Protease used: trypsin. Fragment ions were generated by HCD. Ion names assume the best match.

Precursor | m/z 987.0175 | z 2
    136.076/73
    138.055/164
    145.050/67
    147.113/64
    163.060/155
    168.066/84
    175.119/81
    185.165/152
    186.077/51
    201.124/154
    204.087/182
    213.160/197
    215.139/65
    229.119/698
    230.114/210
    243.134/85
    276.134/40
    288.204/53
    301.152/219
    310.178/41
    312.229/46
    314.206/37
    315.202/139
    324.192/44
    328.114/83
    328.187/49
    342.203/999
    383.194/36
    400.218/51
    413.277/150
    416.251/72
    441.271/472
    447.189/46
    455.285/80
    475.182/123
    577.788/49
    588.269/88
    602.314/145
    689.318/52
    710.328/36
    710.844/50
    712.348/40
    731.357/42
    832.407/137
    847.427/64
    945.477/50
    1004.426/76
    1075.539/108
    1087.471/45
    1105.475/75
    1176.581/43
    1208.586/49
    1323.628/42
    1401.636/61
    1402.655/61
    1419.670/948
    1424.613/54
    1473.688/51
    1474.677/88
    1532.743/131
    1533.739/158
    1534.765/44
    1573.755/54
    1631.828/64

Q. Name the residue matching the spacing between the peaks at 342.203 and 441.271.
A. Gap 99.068: valine (V), residue mass 99.068.

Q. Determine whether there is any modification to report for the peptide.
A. The answer is no.

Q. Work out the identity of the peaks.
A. 147.113 y1, 185.165 internal IV-CO, 201.124 a2, 213.160 internal IV, 215.139 internal IT, 229.119 b2, 243.134 internal EI, 314.206 a3, 315.202 y3, 324.192 b3-H2O, 328.114 internal PDD, 342.203 b3, 413.277 a4, 416.251 y4, 441.271 b4, 455.285 internal EIVI, 475.182 internal PDDF, 588.269 internal PDDFI, 602.314 y6, 689.318 internal PDDFIT, 710.328 y13++, 731.357 y7, 832.407 y8, 1075.539 y10-NH3, 1402.655 y13-NH3, 1419.670 y13, 1532.743 y14, 1533.739 y14 iso1, 1631.828 y15

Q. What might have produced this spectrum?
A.
  VEIVIPDDFITEGETPAK [90%]

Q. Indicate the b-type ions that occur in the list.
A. b2, b3 and b4.

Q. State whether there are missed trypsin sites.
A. Zero missed sites.

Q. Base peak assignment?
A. The signal at m/z 342.203 is annotated b3: the first 3 residues (VEI), charge 1+.

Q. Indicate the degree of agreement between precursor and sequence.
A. The calculated m/z equals 987.0093; accordingly, the error equals +8.3 ppm.